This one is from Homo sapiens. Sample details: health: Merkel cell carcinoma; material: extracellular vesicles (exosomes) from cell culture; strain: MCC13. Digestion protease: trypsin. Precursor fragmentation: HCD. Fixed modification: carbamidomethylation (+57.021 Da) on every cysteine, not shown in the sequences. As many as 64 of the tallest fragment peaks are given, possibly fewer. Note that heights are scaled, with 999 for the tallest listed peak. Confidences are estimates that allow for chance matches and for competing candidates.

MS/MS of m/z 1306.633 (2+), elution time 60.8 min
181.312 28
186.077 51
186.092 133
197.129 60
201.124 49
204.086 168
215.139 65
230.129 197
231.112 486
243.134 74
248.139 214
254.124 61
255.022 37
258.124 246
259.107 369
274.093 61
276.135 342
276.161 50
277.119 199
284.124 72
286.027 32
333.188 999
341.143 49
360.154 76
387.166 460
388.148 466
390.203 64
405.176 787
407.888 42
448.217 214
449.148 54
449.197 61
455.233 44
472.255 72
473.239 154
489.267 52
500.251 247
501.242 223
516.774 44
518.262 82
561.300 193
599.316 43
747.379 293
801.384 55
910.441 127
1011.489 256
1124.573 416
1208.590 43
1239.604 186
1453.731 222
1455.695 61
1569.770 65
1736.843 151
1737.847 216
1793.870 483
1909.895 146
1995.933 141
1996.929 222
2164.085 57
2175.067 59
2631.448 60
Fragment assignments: [(333.188, "y3 +GTR"), (448.217, "y4 +D"), (561.300, "y5 +I"), (747.379, "y6 +W"), (910.441, "y7 +Y"), (1011.489, "y8 +T"), (1124.573, "y9 +L"), (1239.604, "y10 +D"), (1453.731, "y12 +TL"), (1736.843, "y15 +PAD"), (1793.870, "y16 +G"), (1995.933, "y18 +SN(deam)"), (276.135, "b2 +QF"), (405.176, "b3 +E"), (518.262, "b4 +I"), (258.124, "b2-H2O"), (259.107, "b2-NH3"), (387.166, "b3-H2O"), (388.148, "b3-NH3"), (500.251, "b4-H2O"), (599.316, "b5-H2O"), (801.384, "b7-H2O"), (248.139, "a2"), (197.129, "int TL-H2O"), (215.139, "int TL"), (243.134, "int EI"), (277.119, "int FE"), (284.124, "int PAD"), (341.143, "int N(deam)GPA"), (390.203, "int FEI"), (489.267, "int FEIV"), (1737.847, "y15+i"), (1996.929, "y18+i")]
Assignment: QFEIVSN(deam)GPADTLDLTYWIDGTR (confidence 99%)
Modifications: deamidation on N7 | Explained intensity: 75% | Bond coverage: 15 of 22 | Organism: Homo sapiens